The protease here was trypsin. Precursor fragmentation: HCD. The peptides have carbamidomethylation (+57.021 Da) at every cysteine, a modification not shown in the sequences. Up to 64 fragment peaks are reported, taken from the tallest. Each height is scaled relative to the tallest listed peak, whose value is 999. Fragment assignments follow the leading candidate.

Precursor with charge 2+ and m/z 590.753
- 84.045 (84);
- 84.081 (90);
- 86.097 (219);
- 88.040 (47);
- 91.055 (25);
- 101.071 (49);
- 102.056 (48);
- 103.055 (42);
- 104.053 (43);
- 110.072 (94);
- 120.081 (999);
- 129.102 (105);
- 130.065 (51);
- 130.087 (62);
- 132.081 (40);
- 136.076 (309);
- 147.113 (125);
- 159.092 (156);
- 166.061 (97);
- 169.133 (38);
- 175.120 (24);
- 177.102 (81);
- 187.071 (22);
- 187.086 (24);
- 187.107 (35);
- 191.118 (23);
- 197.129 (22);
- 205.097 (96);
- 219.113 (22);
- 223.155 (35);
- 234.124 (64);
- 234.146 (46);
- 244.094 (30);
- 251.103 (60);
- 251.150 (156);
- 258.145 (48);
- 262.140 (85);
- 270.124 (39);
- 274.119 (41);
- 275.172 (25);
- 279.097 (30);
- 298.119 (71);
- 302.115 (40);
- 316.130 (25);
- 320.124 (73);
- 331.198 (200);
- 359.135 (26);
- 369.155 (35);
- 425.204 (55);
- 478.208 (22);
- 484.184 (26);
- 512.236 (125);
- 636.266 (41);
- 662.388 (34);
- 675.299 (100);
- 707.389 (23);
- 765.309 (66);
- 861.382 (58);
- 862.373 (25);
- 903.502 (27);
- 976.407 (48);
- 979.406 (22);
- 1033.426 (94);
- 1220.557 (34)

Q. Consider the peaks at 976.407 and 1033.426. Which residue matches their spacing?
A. A residue mass of 57.021, that of glycine (G), matches the observed gap of 57.019.

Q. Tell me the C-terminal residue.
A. K, that is, lysine.

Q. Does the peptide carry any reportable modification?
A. No modifications to list.

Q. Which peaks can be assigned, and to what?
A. y1 at 147.113, y2 at 262.140, y3 at 425.204, y4 at 512.236, y5 at 675.299, y6 at 861.382, y7 at 976.407, y8 at 1033.426, b2 at 205.097, b3 at 320.124, y1-H2O at 129.102, y1-NH3 at 130.087, b2-H2O at 187.086, b3-H2O at 302.115, a2 at 177.102, int YS at 251.103, int YD at 279.097, int GDW at 359.135, Imm-K-NH3 at 84.081, Imm-D at 88.040, Imm-F at 120.081, Imm-Y at 136.076, Imm-W at 159.092

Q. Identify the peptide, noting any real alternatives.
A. FGDWYSYDK
Probability correct: 99%

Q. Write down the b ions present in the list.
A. b2 and b3.

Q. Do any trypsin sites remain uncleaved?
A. Zero missed sites.

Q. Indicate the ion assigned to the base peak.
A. m/z 120.081 is Imm-F: the immonium ion of phenylalanine.

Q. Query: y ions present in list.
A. y1, y2, y3, y4, y5, y6, y7 and y8.